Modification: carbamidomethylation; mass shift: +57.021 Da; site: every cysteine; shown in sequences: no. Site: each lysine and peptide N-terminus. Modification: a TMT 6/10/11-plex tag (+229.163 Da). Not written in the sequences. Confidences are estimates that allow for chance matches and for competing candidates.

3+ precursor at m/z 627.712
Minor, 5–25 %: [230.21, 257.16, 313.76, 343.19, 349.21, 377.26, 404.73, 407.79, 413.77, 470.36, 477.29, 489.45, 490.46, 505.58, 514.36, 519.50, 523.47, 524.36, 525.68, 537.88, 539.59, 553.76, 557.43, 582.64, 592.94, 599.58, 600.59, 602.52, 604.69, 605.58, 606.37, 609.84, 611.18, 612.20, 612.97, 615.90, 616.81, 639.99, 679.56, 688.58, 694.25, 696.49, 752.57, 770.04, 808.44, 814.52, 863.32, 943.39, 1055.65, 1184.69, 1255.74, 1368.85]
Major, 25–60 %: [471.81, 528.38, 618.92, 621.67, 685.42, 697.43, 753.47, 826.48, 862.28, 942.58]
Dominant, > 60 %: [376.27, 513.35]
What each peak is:
513.35	y2
376.27	y1
528.38	b7^2
942.58	b6
753.47	b11^2
685.42	b4
471.81	b6^2
826.48	y5
697.43	y4
592.94	b8^2
814.52	b5
679.56	y4-18
1255.74	b9
557.43	b3
1368.85	b10
514.36	y2+i
257.16	y2^2
407.79	b5^2
413.77	y5^2
349.21	y4^2
313.76	y3^2
770.04	y11^2
343.19	b1
377.26	y1+i
519.50	b7-18^2
1184.69	b8
943.39	b6+i
808.44	y5-18
1055.65	b7
470.36	y6^2
Putative IDs:
1. ITLQEQIEAIHK (99%)
Molecular formula: C79[13C]8H147N19[15N]2O24
Share of listed intensity explained: 62%
Bonds covered: 10 of 11
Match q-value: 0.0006
From protein: Splicing factor 3A subunit 1 (SF3A1, Q15459)
Termini: one end was not made by the enzyme
Stretches of unproven order: T2-L3

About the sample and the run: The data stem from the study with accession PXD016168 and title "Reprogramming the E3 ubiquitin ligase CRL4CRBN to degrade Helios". The specimen is from Homo sapiens. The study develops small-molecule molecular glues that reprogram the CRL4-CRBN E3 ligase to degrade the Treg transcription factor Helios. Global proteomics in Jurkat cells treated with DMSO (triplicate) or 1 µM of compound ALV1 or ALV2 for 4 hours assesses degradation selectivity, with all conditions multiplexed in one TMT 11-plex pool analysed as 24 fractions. Sample details: run type: fraction series; strain: Jurkat; material: cells; health: T-cell acute lymphoblastic leukemia cell line; time: 4 hours; tmt channels: vehicle (DMSO) x3, ALV1 1 µM, ALV2 1 µM; fraction: 7. Proteins were subjected to digestion with trypsin. Instrument = Orbitrap Fusion Lumos; fragmentation = CID. MS2 resolution: low (0.5 m/z tolerance).